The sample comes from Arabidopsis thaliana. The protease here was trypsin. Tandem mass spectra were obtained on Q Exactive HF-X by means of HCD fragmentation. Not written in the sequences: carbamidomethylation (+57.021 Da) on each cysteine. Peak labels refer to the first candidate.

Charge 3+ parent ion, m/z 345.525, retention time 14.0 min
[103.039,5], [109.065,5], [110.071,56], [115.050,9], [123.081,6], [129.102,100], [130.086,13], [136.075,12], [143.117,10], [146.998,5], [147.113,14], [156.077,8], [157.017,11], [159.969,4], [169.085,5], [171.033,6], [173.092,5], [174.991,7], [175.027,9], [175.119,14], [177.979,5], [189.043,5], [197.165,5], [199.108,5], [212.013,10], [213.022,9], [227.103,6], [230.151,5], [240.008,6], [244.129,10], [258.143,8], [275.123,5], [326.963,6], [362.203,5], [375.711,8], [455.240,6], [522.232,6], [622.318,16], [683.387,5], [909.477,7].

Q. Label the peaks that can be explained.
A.
147.113,y1 +K
362.203,y3 +SQ
622.318,y5 +PY
375.711,y6++ +K
115.050,b2 +GG
129.102,y1-H2O
130.086,y1-NH3
258.143,y2-NH3
173.092,y3-NH3++
136.075,Imm-Y

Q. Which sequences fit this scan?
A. GGGIKPYSQK
Conf.: almost certain, 99%
Alternative assignments: none